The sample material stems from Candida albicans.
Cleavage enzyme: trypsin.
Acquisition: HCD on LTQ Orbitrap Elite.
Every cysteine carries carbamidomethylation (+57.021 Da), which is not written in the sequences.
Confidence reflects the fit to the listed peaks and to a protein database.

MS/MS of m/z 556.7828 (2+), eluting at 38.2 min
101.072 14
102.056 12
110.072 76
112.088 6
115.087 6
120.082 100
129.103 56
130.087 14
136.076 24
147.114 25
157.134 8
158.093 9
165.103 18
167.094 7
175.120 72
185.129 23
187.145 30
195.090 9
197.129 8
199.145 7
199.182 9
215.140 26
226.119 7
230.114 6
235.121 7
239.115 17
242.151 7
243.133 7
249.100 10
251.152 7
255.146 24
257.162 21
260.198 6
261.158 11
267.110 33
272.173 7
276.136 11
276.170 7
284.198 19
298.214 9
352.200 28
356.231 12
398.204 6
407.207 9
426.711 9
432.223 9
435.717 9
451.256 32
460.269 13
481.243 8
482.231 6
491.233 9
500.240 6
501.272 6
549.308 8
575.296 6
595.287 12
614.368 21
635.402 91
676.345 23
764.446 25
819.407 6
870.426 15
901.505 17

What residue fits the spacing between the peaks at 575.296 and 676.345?
The match is threonine (T): gap 101.049, residue mass 101.048.

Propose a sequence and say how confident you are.
* LEGHTDWVR (confident, 99%)

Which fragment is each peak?
175.12 is y1; 460.27 is y3; 575.30 is y4; 676.35 is y5; 407.21 is y6 2+; 870.43 is y7; 435.72 is y7 2+; 500.24 is y8 2+; 243.13 is b2; 158.09 is y1-NH3; 257.16 is y2-NH3; 398.20 is y6-H2O 2+; 426.71 is y7-H2O 2+; 491.23 is y8-H2O 2+; 215.14 is a2; 102.06 is immonium E; 110.07 is immonium H; 112.09 is immonium R-NH3

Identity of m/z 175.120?
At m/z 175.120 the ion is y1, which denotes the last residue (R), charge 1+.

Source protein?
Protein transport protein SEC13 (SEC13, Q5AEF2), residues 202 to 210.